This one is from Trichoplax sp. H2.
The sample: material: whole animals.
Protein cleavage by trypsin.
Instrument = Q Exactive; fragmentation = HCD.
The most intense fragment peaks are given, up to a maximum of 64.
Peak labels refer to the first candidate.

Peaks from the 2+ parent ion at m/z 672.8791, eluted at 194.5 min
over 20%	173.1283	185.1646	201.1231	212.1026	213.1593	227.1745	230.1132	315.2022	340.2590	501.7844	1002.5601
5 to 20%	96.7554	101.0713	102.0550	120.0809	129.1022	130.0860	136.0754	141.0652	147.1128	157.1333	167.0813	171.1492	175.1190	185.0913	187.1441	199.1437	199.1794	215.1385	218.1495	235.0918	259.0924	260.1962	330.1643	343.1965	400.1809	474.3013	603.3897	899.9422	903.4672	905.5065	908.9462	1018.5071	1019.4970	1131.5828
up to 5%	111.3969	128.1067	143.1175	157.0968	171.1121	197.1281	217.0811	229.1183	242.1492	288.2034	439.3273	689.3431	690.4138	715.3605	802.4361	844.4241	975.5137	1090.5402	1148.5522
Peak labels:
ion	m/z
y1	147.1128
y2	260.1962
y5	603.3897
y6	690.4138
y8	905.5065
y9	1002.5601
y9²⁺	501.7844
b3	230.1132
b4	343.1965
y1-H2O	129.1022
y1-NH3	130.0860
b2-H2O	141.0652
b3-H2O	212.1026
a4	315.2022
internal PSQS	400.1809
Imm-Q	101.0713
Imm-F	120.0809
Candidate sequences:
1. ASAIPSQSPFVLK [99%]
Chemical formula: C62H101N15O18
Calculated monoisotopic mass: 1343.7449 Da
Protein: GST C-terminal domain-containing protein (TRIADDRAFT_59245, B3S595)
Residues: 14-26
Measured neutral mass: 1343.744 Da
Residues the ladder does not order: A1-A3, S6-Q7, P9-V11